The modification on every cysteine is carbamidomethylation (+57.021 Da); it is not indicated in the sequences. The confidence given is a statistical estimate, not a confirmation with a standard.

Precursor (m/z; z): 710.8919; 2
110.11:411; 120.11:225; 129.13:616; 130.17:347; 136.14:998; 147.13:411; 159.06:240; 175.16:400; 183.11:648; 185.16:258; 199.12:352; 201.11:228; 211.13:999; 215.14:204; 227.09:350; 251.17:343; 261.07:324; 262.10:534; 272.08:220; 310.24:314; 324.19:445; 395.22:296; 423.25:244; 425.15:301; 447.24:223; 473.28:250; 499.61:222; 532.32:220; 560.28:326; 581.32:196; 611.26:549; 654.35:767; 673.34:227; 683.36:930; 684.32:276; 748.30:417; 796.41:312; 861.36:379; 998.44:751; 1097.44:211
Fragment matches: 147.13 is y1, 262.10 is y2, 425.15 is y3, 611.26 is y4, 748.30 is y5, 861.36 is y6, 998.44 is y7, 499.61 is y7^2, 1097.44 is y8, 654.35 is y10^2, 211.13 is b2, 324.19 is b3, 423.25 is b4, 560.28 is b5, 673.34 is b6, 129.13 is y1-H2O, 183.11 is a2, 395.22 is a4, 532.32 is a5, 110.11 is imm(H), 136.14 is imm(Y), 159.06 is imm(W)
Possible identities:
  LPLVHLHWYDK: 0.99
Elemental formula: C70H101N17O15; Explained intensity: 64%; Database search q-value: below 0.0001; Neutral mass: 1419.769 Da; Residues the ladder does not order: none

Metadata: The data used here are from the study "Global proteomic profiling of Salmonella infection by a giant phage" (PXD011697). Sample source (organism): Salmonella phage SPN3US. Cells pelleted, boiled in SDS buffer, separated on 12% SDS-PAGE, each lane cut into six slices, reduced (TCEP), alkylated (iodoacetamide), trypsin digested in gel; HPLC-ESI-MS/MS on Orbitrap Fusion Lumos. Cleaved with trypsin. Instrument = Orbitrap Fusion Lumos. Low-resolution MS/MS; allow 0.5 m/z on fragment masses.